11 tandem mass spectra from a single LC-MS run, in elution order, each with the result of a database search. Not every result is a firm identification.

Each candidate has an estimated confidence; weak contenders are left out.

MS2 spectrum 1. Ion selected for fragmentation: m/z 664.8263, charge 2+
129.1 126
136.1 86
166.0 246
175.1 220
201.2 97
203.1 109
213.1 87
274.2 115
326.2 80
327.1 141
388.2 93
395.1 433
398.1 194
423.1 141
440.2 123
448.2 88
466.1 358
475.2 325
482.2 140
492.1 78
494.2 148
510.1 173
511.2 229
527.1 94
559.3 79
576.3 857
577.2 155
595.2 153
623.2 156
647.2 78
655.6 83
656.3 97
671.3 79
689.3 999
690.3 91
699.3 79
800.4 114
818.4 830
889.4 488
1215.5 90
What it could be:
* IDD(-18.01)NAELTSNVR - weak, 60%
* ID(-18.01)DNAELTSNVR - very weak, 25%
Labelled peaks (top candidate):
  175.1 y1
  201.2 a2
  274.2 y2
  326.2 b3
  388.2 y3
  423.1 b4-NH3
  440.2 b4
  475.2 y4
  494.2 b5-NH3
  511.2 b5
  559.3 y5-NH3
  576.3 y5
  577.2 y5 isotope
  623.2 b6-NH3
  655.6 precursor-H2O^2
  671.3 y6-H2O
  689.3 y6
  690.3 y6 isotope
  800.4 y7-H2O
  818.4 y7
  889.4 y8
  1215.5 y11

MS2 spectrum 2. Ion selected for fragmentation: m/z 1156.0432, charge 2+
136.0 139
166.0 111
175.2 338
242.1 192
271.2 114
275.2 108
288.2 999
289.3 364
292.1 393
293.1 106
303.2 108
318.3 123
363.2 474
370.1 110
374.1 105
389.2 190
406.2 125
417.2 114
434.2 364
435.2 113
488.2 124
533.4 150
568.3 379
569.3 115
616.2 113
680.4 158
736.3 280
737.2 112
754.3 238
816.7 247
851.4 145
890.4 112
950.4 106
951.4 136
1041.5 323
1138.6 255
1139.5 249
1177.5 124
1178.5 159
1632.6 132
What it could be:
* YQAAVM(+15.99)PLEDGAVVDAN(-17.03)GHAQR - moderate, 70%
* other - very weak, 30%
Labelled peaks:
  175.2 y1
  275.2 b2-NH3
  292.1 b2
  303.2 y2
  363.2 b3
  374.1 y3
  406.2 a4
  417.2 b4-NH3
  434.2 b4
  435.2 b4 isotope
  533.4 b5
  568.3 y5
  569.3 y5 isotope
  680.4 b6
  736.3 y7
  737.2 y7 isotope
  816.7 y16^2
  851.4 y8
  890.4 b8
  950.4 y9
  1177.5 y12

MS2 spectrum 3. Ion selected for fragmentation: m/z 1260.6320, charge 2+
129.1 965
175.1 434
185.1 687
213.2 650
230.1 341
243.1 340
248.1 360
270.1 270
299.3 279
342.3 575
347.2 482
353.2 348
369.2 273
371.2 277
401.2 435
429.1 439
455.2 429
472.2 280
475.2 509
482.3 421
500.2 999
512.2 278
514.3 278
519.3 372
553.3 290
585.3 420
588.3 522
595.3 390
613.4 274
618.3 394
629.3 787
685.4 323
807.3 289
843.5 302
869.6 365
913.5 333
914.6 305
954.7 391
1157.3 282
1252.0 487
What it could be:
* VLESAIANAEHNDGADIDD(-18.01)LKVTK - moderate, 65%
* VLESAIANAEHNDGADID(-18.01)DLKVTK - very weak, 10%
* VLESAIANAEHND(-18.01)GADIDDLKVTK - very weak, 5%
* other - very weak, 20%
Labelled peaks (top candidate):
  129.1 y1-H2O
  185.1 a2
  213.2 b2
  248.1 y2
  342.3 b3
  347.2 y3
  429.1 b4
  472.2 a5
  475.2 y4
  482.3 b5-H2O
  500.2 b5
  588.3 y5
  595.3 b6-H2O
  613.4 b6
  685.4 y6
  869.6 b9
  913.5 y8
  954.7 y18^2
  1252.0 precursor-H2O^2

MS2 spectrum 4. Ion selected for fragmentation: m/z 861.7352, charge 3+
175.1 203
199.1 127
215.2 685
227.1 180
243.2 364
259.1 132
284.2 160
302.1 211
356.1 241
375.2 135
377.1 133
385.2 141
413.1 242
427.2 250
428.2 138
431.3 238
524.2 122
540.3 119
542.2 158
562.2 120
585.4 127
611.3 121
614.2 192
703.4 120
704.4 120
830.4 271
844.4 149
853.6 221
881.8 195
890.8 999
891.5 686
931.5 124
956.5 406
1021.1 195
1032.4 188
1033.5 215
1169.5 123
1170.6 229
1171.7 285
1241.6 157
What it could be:
* IEN(+0.98)GEEMPEEAIAHTEVAQESIR - very weak, 35%
* IENGEEMPEEAIAHTEVAQ(+0.98)ESIR - very weak, 15%
* other - weak, 50%
Labelled peaks (top candidate):
  175.1 y1
  215.2 a2
  243.2 b2
  375.2 y3
  585.4 y10^2
  703.4 y6
  890.8 y16^2
  891.5 b16^2
  931.5 y8
  1032.4 y9
  1169.5 y10

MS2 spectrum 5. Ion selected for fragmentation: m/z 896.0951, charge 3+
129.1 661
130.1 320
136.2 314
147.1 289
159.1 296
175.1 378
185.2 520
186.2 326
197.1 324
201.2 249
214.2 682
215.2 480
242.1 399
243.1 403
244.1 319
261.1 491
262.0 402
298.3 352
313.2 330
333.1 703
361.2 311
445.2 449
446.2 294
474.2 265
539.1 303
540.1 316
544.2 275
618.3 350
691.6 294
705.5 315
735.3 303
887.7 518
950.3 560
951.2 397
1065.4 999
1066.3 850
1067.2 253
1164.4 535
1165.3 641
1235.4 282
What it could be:
* IEKDWYTLM(+15.99)NVIVN(+0.98)GSASEADSAR - strong, 85%
* other - very weak, 15%
Labelled peaks:
  136.2 Y immonium
  159.1 W immonium
  175.1 y1
  243.1 b2
  333.1 y3
  705.5 b11^2
  735.3 y7
  950.3 y10
  951.2 y10 isotope
  1065.4 y11
  1066.3 y11 isotope
  1164.4 y12

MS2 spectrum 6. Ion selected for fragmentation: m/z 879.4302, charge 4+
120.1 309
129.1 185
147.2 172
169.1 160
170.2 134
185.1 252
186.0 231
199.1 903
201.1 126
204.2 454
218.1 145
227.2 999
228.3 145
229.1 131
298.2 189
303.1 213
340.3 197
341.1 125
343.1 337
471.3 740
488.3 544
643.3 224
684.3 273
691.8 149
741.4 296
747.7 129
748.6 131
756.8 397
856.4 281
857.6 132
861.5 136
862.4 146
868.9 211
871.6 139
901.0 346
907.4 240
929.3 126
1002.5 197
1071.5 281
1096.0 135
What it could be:
* LILPDQGLHVDGGQYDM(+15.99)VNAFSSGQN(+0.98)GPVGQVGK - moderate, 80%
* other - very weak, 20%
Labelled peaks:
  120.1 F immonium
  129.1 y1-H2O
  147.2 y1
  199.1 a2
  204.2 y2
  227.2 b2
  303.1 y3
  340.3 b3
  343.1 y7^2
  471.3 y5-NH3
  488.3 y5
  684.3 y7
  741.4 y8
  856.4 y9
  861.5 b16^2

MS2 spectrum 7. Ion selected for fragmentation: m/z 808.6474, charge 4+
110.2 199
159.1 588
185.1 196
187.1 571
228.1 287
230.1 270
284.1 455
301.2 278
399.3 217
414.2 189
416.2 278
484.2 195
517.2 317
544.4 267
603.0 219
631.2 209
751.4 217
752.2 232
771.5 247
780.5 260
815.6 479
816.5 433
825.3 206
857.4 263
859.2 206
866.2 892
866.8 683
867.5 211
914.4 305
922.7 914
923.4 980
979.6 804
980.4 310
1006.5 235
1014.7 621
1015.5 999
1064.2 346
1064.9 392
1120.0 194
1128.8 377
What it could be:
* DANDTGSTDVQVALLTAQINHLQ(+0.98)GHFAEHK - weak, 50%
* DANDTGSTDVQVALLTAQIN(+0.98)HLQGHFAEHK - very weak, 25%
* DANDTGSTDVQVALLTAQ(+0.98)INHLQGHFAEHK - very weak, 15%
* DANDTGSTDVQ(+0.98)VALLTAQINHLQGHFAEHK - very weak, 5%
Labelled peaks (top candidate):
  110.2 H immonium
  159.1 a2
  187.1 b2
  284.1 y2
  301.2 b3
  416.2 b4
  484.2 y4
  517.2 b5
  603.0 y10^2
  631.2 y5
  751.4 y6-NH3 or b15^2
  780.5 y13^2
  825.3 y7
  857.4 y15-H2O^2
  866.2 y15^2
  923.4 y16^2
  979.6 y17^2
  1014.7 b20^2
  1015.5 y18^2
  1064.9 y19^2
  1128.8 y20^2

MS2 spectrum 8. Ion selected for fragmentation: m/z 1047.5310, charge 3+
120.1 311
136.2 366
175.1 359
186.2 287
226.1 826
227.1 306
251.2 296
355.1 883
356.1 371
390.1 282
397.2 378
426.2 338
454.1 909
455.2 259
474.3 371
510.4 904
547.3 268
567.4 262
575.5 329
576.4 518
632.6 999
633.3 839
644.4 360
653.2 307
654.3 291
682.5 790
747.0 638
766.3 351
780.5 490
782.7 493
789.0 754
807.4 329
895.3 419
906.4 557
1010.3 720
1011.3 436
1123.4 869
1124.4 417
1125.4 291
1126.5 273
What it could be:
* LHK(+58.01)AHYVLMNVEAPQEVIDELETTFR - moderate, 70%
* other - very weak, 30%
Labelled peaks:
  120.1 F immonium
  136.2 Y immonium
  175.1 y1
  251.2 b2
  454.1 b7^2
  567.4 b9-H2O^2
  576.4 b9^2
  633.3 b10^2
  653.2 y5
  766.3 y6
  782.7 b13^2
  789.0 y13^2
  895.3 y7
  1010.3 y8
  1011.3 y8 isotope
  1123.4 y9
  1124.4 y9 isotope

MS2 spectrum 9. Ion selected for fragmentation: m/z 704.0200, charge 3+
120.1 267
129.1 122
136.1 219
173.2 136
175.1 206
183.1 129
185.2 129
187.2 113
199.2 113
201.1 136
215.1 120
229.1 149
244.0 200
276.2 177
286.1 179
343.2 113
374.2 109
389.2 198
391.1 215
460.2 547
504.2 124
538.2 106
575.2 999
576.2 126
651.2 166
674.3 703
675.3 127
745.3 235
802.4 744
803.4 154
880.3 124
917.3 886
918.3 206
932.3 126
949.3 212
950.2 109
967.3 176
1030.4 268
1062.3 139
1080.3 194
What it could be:
* FN(+0.98)QFINDSLLDGAVDALTR - moderate, 75%
* FNQ(+0.98)FINDSLLDGAVDALTR - very weak, 20%
Labelled peaks (top candidate):
  120.1 F immonium
  175.1 y1
  276.2 y2
  389.2 y3
  391.1 b3
  460.2 y4
  538.2 b4
  575.2 y5
  576.2 y5 isotope
  651.2 b5
  674.3 y6
  675.3 y6 isotope
  745.3 y7
  802.4 y8
  803.4 y8 isotope
  880.3 b7
  917.3 y9
  918.3 y9 isotope
  949.3 b8-H2O
  950.2 b8-H2O isotope
  967.3 b8
  1030.4 y10
  1080.3 b9

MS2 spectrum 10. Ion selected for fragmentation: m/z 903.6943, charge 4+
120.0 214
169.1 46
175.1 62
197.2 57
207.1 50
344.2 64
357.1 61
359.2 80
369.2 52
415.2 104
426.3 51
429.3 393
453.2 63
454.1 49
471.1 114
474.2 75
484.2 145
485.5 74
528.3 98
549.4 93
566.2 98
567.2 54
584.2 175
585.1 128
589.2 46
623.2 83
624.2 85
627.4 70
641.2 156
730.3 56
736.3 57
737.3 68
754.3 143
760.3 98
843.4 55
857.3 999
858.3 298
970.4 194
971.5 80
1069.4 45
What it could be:
* (+42.01)-EANNLGIPVFAIVDTNSDPDGVDFVIPGNDDAIR - weak, 40%
* other - weak, 60%
Labelled peaks:
  120.0 F immonium
  175.1 y1
  357.1 b3
  359.2 y3
  429.3 y8^2
  453.2 b4-H2O
  471.1 b4
  474.2 y4
  549.4 b10^2
  566.2 b5-H2O
  584.2 b5
  589.2 y5
  623.2 b6-H2O
  624.2 b6-NH3
  641.2 b6
  736.3 b7-H2O
  737.3 b7-NH3
  754.3 b7
  760.3 y7
  857.3 y8
  858.3 y8 isotope
  970.4 y9
  971.5 y9 isotope
  1069.4 y10

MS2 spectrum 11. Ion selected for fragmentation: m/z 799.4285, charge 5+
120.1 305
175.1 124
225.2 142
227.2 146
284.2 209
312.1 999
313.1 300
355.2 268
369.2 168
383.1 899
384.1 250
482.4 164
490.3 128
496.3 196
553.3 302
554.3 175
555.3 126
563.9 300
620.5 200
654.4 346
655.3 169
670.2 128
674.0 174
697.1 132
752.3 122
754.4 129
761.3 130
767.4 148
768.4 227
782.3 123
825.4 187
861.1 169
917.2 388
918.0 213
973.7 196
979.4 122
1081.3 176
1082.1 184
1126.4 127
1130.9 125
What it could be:
* QEAALGAGAAHS(-18.01)EALNFIVNTILAQKPELSAQLTAIGHR - very weak, 15%
* QEAALGAGAAHSE(-18.01)ALNFIVNTILAQKPELSAQLTAIGHR - very weak, 15%
* QEAALGAGAAHSEALNFIVNT(-18.01)ILAQKPELSAQLTAIGHR - very weak, 5%
* other - moderate, 65%
Labelled peaks (top candidate):
  120.1 F immonium
  175.1 y1
  312.1 y2
  369.2 y3
  383.1 b4-NH3
  384.1 b4-NH3 isotope
  482.4 y4
  496.3 b5-NH3
  553.3 y5
  654.4 y6
  655.3 y6 isotope
  697.1 y13^2
  752.3 b9-NH3
  754.4 y21^3
  767.4 y7
  917.2 b19^2 or y17^2
  1081.3 y20^2 or b22^2
  1130.9 y21^2

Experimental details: Organism: Salmonella phage SPN3US. Conditions of this sample: material: cells; medium: M9CA medium with glucose. Digestion: trypsin. Recorded on Orbitrap Fusion Lumos. Low-resolution MS/MS; allow 0.5 m/z on fragment masses.